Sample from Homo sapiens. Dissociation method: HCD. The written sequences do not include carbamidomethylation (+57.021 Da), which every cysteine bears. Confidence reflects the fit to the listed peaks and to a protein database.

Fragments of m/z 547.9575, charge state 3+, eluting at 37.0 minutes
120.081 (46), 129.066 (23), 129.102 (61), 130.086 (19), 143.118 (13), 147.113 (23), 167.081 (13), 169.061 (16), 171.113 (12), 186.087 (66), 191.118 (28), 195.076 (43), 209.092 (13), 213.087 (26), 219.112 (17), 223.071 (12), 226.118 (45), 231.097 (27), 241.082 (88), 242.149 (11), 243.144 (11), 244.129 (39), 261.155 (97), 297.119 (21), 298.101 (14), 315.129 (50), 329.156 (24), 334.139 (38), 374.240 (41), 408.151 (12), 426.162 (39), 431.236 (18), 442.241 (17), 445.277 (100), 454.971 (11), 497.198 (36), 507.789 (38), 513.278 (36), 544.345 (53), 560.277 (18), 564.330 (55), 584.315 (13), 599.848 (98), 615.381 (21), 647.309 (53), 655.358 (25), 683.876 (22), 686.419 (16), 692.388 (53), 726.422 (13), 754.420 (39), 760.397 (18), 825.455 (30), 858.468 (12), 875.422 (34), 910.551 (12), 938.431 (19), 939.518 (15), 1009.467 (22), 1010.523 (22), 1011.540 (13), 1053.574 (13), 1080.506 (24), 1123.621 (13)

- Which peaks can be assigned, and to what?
  147.113  y1
261.155  y2
374.240  y3
445.277  y4
544.345  y5
615.381  y6
686.419  y7
858.468  y9
507.789  y10^2+
564.330  y11^2+
599.848  y12^2+
692.388  y14^2+
129.102  y1-H2O
130.086  y1-NH3
243.144  y2-H2O
244.129  y2-NH3
655.358  y13-NH3^2+
683.876  y14-NH3^2+
241.082  b2-H2O
298.101  b3-H2O
426.162  b4-H2O
497.198  b5-H2O
938.431  b9-H2O
1009.467  b10-H2O
1080.506  b11-H2O
231.097  a2
143.118  int. AV-CO
171.113  int. AV
186.087  int. GQ
242.149  int. AAV
297.119  int. EGQ-H2O
315.129  int. EGQ
329.156  int. RGD
442.241  int. LRGD

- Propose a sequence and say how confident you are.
  EEGQALRGDAAVALNK
P(correct): 99%

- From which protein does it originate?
  Ras-related protein Rab-17 (RAB17, Q9H0T7), residues 186 to 201.

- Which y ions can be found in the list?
  y1, y2, y3, y4, y5, y6, y7, y9, y10, y11, y12 and y14.